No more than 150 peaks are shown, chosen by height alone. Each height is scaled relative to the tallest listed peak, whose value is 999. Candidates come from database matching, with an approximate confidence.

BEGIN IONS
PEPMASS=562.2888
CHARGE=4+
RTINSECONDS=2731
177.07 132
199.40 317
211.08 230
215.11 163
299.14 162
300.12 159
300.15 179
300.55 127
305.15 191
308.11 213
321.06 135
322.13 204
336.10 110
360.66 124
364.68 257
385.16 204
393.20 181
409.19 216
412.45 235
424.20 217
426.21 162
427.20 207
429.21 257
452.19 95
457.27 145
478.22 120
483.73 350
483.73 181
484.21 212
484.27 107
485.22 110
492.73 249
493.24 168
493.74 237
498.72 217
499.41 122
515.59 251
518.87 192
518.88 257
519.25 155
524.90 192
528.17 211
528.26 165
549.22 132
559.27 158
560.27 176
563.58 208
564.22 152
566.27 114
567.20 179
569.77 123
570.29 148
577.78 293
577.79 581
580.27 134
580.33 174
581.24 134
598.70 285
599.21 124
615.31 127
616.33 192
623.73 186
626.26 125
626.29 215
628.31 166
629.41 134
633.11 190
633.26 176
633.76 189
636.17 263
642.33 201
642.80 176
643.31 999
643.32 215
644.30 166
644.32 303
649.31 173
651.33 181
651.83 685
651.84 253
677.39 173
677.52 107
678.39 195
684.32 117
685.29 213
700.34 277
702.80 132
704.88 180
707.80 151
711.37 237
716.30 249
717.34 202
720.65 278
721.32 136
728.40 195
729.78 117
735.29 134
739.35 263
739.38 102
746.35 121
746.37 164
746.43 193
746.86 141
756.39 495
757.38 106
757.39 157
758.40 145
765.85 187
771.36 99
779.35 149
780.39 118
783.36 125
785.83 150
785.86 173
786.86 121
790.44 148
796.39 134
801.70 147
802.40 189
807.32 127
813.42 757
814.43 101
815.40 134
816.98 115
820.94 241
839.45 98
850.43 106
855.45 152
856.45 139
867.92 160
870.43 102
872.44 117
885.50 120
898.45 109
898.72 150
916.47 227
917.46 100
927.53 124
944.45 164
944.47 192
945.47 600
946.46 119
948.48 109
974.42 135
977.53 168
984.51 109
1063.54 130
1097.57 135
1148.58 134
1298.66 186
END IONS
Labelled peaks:
643.31 b6
651.83 y12²⁺
945.47 b9
577.79 y11²⁺
756.39 y7
305.15 y3
802.40 y15²⁺
300.15 a3
628.31 y6
867.92 y16²⁺
855.45 y8
1097.57 y10
946.46 b9 isotope
984.51 y9
739.38 b7-H2O or y7-NH3
Leading candidate: NGRLAMNGMFGLEVQSHVTGK (confidence 99%)
Elemental formula: C95H156N30O29S2
Share of listed intensity explained: 17%
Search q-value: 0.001
From protein: Light-harvesting complex I LH38 proteins (P08976)

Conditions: The sample under study is from Euglena gracilis. The sample: strain: NIES-48; material: cells; treatment: anaerobic (sealed, dark, no shaking, 2 days); medium: nitrogen-free modified Cramer-Myers medium pH 3.5; extract: K-epsilon-GG ubiquitin remnant peptide enrichment; method: timsTOF HT, 60 min gradient, DDA. The proteins had been digested by trypsin. MS2 resolution: low (0.5 m/z tolerance).